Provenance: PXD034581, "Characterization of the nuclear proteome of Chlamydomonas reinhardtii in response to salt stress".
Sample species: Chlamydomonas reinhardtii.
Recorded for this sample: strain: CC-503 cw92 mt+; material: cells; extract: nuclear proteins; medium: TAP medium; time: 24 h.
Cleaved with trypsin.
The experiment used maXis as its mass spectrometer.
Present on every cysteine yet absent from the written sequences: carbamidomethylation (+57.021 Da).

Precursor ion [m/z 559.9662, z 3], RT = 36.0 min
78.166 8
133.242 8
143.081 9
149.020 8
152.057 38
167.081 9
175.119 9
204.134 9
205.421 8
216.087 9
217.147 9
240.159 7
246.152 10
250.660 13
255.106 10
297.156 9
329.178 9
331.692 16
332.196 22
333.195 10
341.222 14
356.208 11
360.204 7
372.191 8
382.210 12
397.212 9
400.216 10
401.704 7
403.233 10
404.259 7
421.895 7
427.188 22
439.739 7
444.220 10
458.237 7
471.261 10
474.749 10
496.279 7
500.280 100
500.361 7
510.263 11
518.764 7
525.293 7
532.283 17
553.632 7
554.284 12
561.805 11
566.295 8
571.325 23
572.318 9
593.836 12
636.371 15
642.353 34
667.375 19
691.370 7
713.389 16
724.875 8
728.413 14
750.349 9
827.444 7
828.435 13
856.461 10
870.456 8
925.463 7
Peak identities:
| m/z | ion |
|---|---|
| 500.280 | y6 |
| 642.353 | y8 |
| 571.325 | y7 |
| 332.196 | y4 |
| 667.375 | b7 |
| 713.389 | y9 |
| 382.210 | b4-H2O |
| 554.284 | b12^2 |
| 510.263 | b11-NH3^2 |
| 400.216 | b4 |
| 474.749 | b10-NH3^2 |
| 403.233 | y5 |
| 204.134 | y2 |
| 297.156 | int. PAAG |
| 329.178 | int. AKE |
| 143.081 | b2 |
| 566.295 | int. PLGPSN |
| 827.444 | y10 |
Peptide call: AAKEPLGPSNAAAPAAGGK [high]
Mods: none; Calculated monoisotopic mass: 1676.8846 Da; Cleavages seen: 11 of 18; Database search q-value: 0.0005; From protein: DNA topoisomerase 2 (CHLRE_01g009250v5, A0A2K3E5A0); Position in protein: 24-42; Taxon: Chlamydomonas reinhardtii; Observed mass: 1676.877 Da; Order not fixed by the main ion series: K3-E4, P5-G7, P8-S9, A16-G17, G18-K19